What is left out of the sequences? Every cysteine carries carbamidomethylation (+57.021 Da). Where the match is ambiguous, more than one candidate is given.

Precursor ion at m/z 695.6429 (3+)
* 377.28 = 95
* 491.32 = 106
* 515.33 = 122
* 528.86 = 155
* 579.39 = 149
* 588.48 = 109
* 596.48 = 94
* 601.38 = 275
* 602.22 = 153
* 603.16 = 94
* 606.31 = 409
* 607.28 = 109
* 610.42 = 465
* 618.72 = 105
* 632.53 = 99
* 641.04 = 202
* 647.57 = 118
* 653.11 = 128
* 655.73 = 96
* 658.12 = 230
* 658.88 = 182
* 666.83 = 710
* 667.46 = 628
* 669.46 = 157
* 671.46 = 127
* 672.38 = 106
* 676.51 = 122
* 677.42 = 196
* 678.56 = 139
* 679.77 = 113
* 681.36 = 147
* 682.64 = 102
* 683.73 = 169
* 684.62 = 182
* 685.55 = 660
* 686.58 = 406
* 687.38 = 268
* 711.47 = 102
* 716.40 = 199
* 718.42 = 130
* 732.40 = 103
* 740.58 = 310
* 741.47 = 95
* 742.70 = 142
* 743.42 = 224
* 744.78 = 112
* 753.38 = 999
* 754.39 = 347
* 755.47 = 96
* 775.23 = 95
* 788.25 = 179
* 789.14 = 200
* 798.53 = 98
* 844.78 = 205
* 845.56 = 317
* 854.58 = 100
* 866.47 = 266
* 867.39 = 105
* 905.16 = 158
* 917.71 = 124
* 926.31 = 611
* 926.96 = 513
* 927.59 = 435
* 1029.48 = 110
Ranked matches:
1. SKDQAADPNEYLFDNSDR [almost certain, 99%]
Modified residues: none; Theoretical neutral mass: 2083.9083 Da; Mass error: -0.7 ppm; Explained intensity: 41%; Bond coverage: 9 of 17; Observed mass: 2083.907 Da; Residues whose order the peaks leave open: S1-A6, P8-N9, S16-R18
Assigned peaks: y(6) = 753.38 | b(12)++ = 666.83 | y(11)++ = 685.55 | b(11)++ = 610.42 | b(9) = 927.59 | y(5) = 606.31 | y(6) M+1 = 754.39 | b(13)++ = 740.58 | b(6) = 601.38 | y(7) = 866.47 | b(7) = 716.40 | b(10)++ = 528.86 | y(8) = 1029.48 | y(5) M+1 = 607.28 | y(4) = 491.32 | y(7) M+1 = 867.39 | y(3) = 377.28

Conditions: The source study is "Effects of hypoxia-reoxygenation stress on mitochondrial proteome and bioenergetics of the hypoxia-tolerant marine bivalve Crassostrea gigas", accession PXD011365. This one is from Magallana gigas. Experimental condition: material: gill mitochondria; extract: phosphoprotein-enriched mitochondrial proteins. The protein sample was treated with trypsin for digestion. Expect fragment mass errors of up to 0.5 m/z.